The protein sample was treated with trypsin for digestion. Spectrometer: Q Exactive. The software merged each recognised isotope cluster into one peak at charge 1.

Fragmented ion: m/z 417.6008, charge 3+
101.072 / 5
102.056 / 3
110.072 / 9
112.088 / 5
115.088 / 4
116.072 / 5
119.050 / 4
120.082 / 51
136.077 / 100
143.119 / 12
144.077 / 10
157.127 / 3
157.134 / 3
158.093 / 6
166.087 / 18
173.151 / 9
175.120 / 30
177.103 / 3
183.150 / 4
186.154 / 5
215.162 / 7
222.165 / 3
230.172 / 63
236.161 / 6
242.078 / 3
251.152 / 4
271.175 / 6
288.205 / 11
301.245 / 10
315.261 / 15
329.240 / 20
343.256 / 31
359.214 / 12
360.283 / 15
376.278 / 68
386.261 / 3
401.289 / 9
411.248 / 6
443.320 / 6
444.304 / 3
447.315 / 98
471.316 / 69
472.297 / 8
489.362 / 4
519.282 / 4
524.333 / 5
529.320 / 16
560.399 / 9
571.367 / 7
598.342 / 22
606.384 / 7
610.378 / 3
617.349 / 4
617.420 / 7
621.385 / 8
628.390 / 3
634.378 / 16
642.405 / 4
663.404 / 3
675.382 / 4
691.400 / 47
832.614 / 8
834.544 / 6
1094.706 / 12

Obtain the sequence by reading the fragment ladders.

The precursor has m/z 417.6008 and charge 3+, which gives a neutral mass of 1249.781 Da.

In the y series, reading runs from the C-terminus and begins at water plus a proton (19.018):
y1 376.278: +357.260 = K(+229.16)
y2 447.315: +71.037 = A
y3 560.399: +113.084 = L/I
y4 617.420: +57.021 = G
What is left from the last y ion to MH+: 633.37 = an open gap

Here is the b series, read from the N-terminus and starting from a proton (1.007):
b1 343.256: +342.249 = L/I with the terminal +229.16
b2 471.316: +128.060 = Q
b3 634.378: +163.062 = Y
b4 691.400: +57.022 = G
End of the b ladder to MH+ - H2O: 541.38 = an open gap

For the matched peptide, (+229.16)-IQYGIAK(+229.16), the calculated mass is 1249.780 Da. The steps do not tell L from I, so the letters chosen there are not shown by the ladders.

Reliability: very high, 99%
Identified fragments: 101.07 imm(Q) | 136.08 imm(Y) | 230.17 intact tag | 315.26 a1 | 343.26 b1 | 376.28 y1 | 443.32 a2 | 447.32 y2 | 471.32 b2 | 560.40 y3 | 606.38 a3 | 617.35 b3-NH3 | 617.42 y4 | 634.38 b3 | 663.40 a4 | 691.40 b4